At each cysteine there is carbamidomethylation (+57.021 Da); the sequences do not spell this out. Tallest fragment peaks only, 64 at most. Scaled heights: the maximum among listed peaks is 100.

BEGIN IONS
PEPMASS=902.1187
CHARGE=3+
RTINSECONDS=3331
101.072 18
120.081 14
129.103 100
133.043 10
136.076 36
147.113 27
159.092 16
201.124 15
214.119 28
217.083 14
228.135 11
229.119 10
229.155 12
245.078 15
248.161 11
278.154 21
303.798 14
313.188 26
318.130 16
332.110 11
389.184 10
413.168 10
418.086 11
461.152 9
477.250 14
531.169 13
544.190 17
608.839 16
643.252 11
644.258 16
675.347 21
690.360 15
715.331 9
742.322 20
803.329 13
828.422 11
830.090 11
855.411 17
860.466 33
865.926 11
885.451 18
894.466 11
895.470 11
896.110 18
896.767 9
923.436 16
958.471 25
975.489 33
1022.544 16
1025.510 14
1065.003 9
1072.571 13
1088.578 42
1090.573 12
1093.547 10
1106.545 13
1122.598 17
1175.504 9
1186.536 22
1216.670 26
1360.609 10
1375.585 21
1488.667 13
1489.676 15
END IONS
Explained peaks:
y1 147.113
y2 278.154
y4 477.250
y6 690.360
y8 860.466
y9 975.489
y10 1088.578
y11 1216.670
y11^2+ 608.839
y16^2+ 894.466
y18^2+ 1022.544
y20^2+ 1122.598
y22^3+ 830.090
b2 217.083
b3 332.110
b4 461.152
b10 1175.504
b12 1375.585
b13 1488.667
y1-H2O 129.103
y3-NH3 389.184
y9-NH3 958.471
y16-H2O^2+ 885.451
b5-H2O 544.190
b6-H2O 643.252
b11-NH3^2+ 644.258
prec-H2O^3+ 896.110
int. TV 201.124
int. NV 214.119
int. VQ 228.135
int. LD 229.119
int. DE 245.078
imm(Q) 101.072
b13 13C 1489.676
Candidate: TDDETVQKEEEAIKLDGLNVAQMK (0.99)
Mods: none
Molecular formula: C113H190N30O44S
Precursor mass error: +2.6 ppm
Share of listed intensity explained: 61%
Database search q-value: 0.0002
Protein: Endoplasmin-like (LOC116304863, A0A6P8IX34)
Residues the ladder does not order: T1-D2, T5-V6, Q7-K8, E11-A12, G17-L18, N19-V20, A21-Q22

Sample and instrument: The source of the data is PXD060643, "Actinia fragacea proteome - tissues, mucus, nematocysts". The sample is from Actinia fragacea. Proteins were proteolysed with trypsin. Recorded with HCD fragmentation (instrument: Q Exactive HF).